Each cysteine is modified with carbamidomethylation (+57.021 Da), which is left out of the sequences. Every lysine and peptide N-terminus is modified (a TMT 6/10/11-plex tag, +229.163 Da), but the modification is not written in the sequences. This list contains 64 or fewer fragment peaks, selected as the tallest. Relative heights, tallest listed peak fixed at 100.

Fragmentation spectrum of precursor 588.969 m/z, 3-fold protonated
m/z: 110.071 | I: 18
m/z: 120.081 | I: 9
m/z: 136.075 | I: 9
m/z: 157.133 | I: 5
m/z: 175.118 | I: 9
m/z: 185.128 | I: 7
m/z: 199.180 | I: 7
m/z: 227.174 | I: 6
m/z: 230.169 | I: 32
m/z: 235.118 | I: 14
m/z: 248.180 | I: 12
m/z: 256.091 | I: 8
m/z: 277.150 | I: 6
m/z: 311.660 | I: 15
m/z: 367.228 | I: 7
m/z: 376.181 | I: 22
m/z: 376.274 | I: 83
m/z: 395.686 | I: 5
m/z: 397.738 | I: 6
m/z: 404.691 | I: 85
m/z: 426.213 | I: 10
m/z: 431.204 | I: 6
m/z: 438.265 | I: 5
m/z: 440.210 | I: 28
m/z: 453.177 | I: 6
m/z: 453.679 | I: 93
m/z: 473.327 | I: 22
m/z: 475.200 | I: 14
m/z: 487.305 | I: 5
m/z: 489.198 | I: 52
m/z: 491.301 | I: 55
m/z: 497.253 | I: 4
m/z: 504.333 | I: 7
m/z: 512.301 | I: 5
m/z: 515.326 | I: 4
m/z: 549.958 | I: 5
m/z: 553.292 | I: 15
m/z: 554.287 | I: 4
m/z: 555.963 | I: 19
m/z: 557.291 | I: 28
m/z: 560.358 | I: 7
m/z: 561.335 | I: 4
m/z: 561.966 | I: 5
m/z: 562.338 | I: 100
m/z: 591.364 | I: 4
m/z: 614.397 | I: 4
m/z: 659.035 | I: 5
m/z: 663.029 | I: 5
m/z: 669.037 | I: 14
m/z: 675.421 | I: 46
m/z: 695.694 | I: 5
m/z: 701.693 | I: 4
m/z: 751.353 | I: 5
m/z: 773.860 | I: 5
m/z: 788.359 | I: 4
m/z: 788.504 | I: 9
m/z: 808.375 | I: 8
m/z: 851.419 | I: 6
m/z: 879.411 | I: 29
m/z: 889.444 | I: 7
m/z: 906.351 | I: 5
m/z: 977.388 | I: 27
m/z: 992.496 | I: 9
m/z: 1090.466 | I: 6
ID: HADS(ph)EGALLADK
Certainty: near certain
Formula: C67[13C]8H124N17[15N]2O27P
Share of listed intensity explained: 73%
Protein match: Uncharacterized protein isoform X1 (loc137488059, A0AB32T943)
Species: Danio rerio
Order not fixed by the main ion series: S4-G6
Ion assignments: 110.07 -> Imm-H; 157.13 -> int. AL-CO; 185.13 -> int. AL; 199.18 -> int. LL-CO; 227.17 -> int. LL; 230.17 -> tag ion; 277.15 -> b3++; 311.66 -> b4-H3PO4++; 367.23 -> b1; 376.18 -> b5-H3PO4++; 376.27 -> y1; 404.69 -> b6-H3PO4++; 438.27 -> b2; 440.21 -> b7-H3PO4++; 453.68 -> b6++; 489.20 -> b7++; 491.30 -> y2; 553.29 -> b3; 562.34 -> y3; 675.42 -> y4; 751.35 -> b5-H3PO4; 788.50 -> y5; 808.38 -> b6-H3PO4; 879.41 -> b7-H3PO4; 906.35 -> b6; 977.39 -> b7; 992.50 -> b8-H3PO4; 1090.47 -> b8

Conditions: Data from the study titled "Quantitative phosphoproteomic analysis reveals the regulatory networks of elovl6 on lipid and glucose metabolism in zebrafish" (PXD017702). The sample was obtained from Danio rerio. The protein sample was treated with trypsin for digestion. Setup: Q Exactive Plus, HCD.